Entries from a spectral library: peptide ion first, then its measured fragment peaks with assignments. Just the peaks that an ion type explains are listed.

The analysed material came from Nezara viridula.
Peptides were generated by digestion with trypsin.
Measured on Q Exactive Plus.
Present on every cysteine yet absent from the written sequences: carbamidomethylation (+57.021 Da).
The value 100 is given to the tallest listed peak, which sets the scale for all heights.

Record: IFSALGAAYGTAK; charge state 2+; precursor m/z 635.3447
101.072|4 int(GA-CO);
120.081|65 imm(F);
129.066|5 int(GA);
129.102|21 y1-H2O;
136.075|29 imm(Y);
147.112|8 y1;
157.134|23 int(AL-CO);
185.128|24 int(AL);
233.164|100 a2;
261.159|37 b2;
272.160|7 int(SAL);
306.143|8 int(FSA);
330.180|16 b3-H2O;
348.190|15 b3;
376.218|15 y4;
391.232|7 a4;
401.218|9 b4-H2O;
419.228|18 b4;
539.282|13 y5;
610.317|15 y6;
681.349|7 y7;
738.376|97 y8;
851.460|34 y9;
922.496|17 y10;
1009.529|83 y11;
1156.593|6 y12
Confidence: 99%

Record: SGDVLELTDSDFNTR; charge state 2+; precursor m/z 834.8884
145.060|4 b2;
175.119|7 y1;
185.164|5 int(VL-CO);
187.107|6 int(DV-CO);
213.160|9 int(VL);
215.102|3 int(DV);
215.139|4 int(LT);
243.133|12 int(LE);
260.087|79 b3;
272.124|4 int(GDV);
276.166|12 y2;
331.161|35 a4;
341.146|6 b4-H2O;
342.201|6 int(VLE);
356.217|4 int(LEL);
359.155|44 b4;
385.207|3 int(GDVL);
390.209|6 y3;
444.245|16 a5;
454.230|11 b5-H2O;
472.240|22 b5;
537.277|23 y4;
573.286|7 a6;
583.272|13 b6-H2O;
601.281|25 b6;
652.303|10 y5;
686.373|4 a7;
696.353|3 b7-H2O;
714.365|8 b7;
739.336|37 y6;
797.401|4 b8-H2O;
825.889|3 p-H2O++;
854.362|47 y7;
955.409|100 y8;
1050.477|5 y9-H2O;
1068.493|84 y9;
1179.531|15 y10-H2O;
1197.538|88 y10;
1292.604|3 y11-H2O;
1310.619|52 y11
Confidence: 99%

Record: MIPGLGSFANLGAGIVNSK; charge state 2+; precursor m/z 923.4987
129.102|3 y1-H2O;
130.086|3 y1-NH3;
155.081|12 int(PG);
217.136|18 a2;
234.144|10 y2;
245.131|2 b2;
268.165|11 int(IPG);
325.185|4 int(PGLG);
330.177|2 y3-H2O;
348.187|16 y3;
399.204|3 b4;
447.254|9 y4;
617.362|9 y6;
745.416|21 y8;
792.434|3 y17-H2O++;
792.926|13 y17-NH3++;
801.434|100 y17++;
858.494|10 y9;
972.550|11 y10;
1043.581|12 y11;
1190.643|3 y12;
1191.648|4 y12 13C;
1277.684|4 y13;
1334.700|10 y14;
1601.856|10 y17;
1602.861|10 y17 13C
Confidence: 99%

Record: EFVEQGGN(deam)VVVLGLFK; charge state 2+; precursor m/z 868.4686
120.081|11 imm(F);
130.085|6 y1-NH3;
147.113|9 y1;
201.123|20 int(VE-CO);
229.118|28 int(VE);
240.097|7 int(EQ-H2O);
249.123|72 a2;
258.108|11 int(EQ);
259.109|17 b2-H2O;
277.118|100 b2;
294.182|33 y2;
358.176|35 b3-H2O;
376.186|30 b3;
464.286|47 y4;
487.219|8 b4-H2O;
505.236|6 b4;
577.369|58 y5;
616.360|7 y12++;
676.440|30 y6;
775.502|62 y7;
874.570|22 y8;
943.413|6 b9-H2O;
989.605|8 y9;
1046.627|30 y10;
1103.643|72 y11;
1214.685|25 y12-NH3;
1231.701|35 y12;
1360.745|47 y13
Confidence: 99%

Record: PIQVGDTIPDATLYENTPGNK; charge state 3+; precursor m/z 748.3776
155.081|5 int(PG);
183.149|15 a2;
185.092|7 int(PD-CO);
211.143|8 b2;
213.086|38 int(PD);
216.097|4 int(NT);
244.093|5 int(EN);
261.155|5 y2;
269.124|7 int(PGN);
284.123|34 int(PDA);
293.113|7 int(YE);
318.177|6 y3;
339.202|44 b3;
385.171|18 int(PDAT);
397.219|6 y4-H2O;
398.203|13 y4-NH3;
400.181|5 int(QVGD);
415.229|95 y4;
438.270|21 b4;
495.292|5 b5;
498.259|9 int(PDATL);
516.276|15 y5;
610.318|28 b6;
612.309|5 y6-H2O;
630.319|28 y6;
693.354|32 b7-H2O;
701.331|10 y13-H2O++;
710.338|13 y13++;
710.843|14 y13++ 13C;
711.365|29 b7;
741.348|10 y7-H2O;
759.362|45 y7;
796.458|6 a8;
806.438|39 b8-H2O;
824.449|46 b8;
904.414|9 y8-H2O;
905.403|12 y8-NH3;
922.423|100 y8;
1035.508|27 y9;
1107.567|6 b11;
1136.552|14 y10;
1190.603|21 b12-H2O;
1207.594|8 y11;
1208.605|11 b12;
1401.657|9 y13-H2O;
1419.677|15 y13
Confidence: 99%